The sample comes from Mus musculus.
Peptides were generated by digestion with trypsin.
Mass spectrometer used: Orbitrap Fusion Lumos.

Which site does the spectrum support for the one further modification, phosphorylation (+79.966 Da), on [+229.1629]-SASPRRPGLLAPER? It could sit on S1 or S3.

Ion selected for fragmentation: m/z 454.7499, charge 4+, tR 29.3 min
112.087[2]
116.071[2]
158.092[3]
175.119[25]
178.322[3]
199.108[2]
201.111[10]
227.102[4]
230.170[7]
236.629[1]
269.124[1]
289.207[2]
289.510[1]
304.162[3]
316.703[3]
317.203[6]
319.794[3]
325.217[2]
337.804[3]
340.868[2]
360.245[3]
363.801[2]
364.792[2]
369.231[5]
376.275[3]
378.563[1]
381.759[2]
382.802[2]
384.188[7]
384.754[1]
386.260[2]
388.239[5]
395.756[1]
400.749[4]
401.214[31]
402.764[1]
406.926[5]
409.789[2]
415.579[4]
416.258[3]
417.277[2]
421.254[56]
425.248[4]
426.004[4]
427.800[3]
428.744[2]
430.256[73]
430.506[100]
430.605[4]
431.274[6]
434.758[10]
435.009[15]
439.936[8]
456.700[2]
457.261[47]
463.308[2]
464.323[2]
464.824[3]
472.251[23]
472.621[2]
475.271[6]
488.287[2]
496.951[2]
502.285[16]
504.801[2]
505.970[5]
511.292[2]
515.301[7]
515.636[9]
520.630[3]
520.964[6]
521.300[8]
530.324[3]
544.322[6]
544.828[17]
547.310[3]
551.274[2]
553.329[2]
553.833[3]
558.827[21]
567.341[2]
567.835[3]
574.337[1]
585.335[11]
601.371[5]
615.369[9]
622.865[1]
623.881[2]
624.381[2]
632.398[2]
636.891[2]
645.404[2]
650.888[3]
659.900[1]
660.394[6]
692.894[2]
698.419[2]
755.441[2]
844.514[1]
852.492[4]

The modification is on S3: [+229.1629]-SAS[+79.9663]PRRPGLLAPER. The observation of b1 at 317.203 and b2 at 388.239 is consistent with S3 and inconsistent with S1.

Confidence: 99%
Peak annotations: 175.119 y1, 304.162 y2, 401.214 y3, 201.111 y3++, 472.251 y4, 236.629 y4++, 585.335 y5, 698.419 y6, 755.441 y7, 852.492 y8, 504.801 y9++, 421.254 y11+++, 317.203 b1, 388.239 b2, 158.092 y1-NH3, 384.188 y3-NH3, 574.337 y10-NH3++, 622.865 y11-NH3++, 457.261 b3-H3PO4, 551.274 b8-NH3++, 567.341 b9-H3PO4++, 623.881 b10-H3PO4++, 289.207 a1, 360.245 a2, 430.256 precursor-H3PO4++++, 199.108 int(PE-CO), 227.102 int(PE), 112.087 R-NH3 immonium, 230.170 intact tag, 430.506 precursor-H3PO4++++ M+1, 624.381 b10-H3PO4++ M+1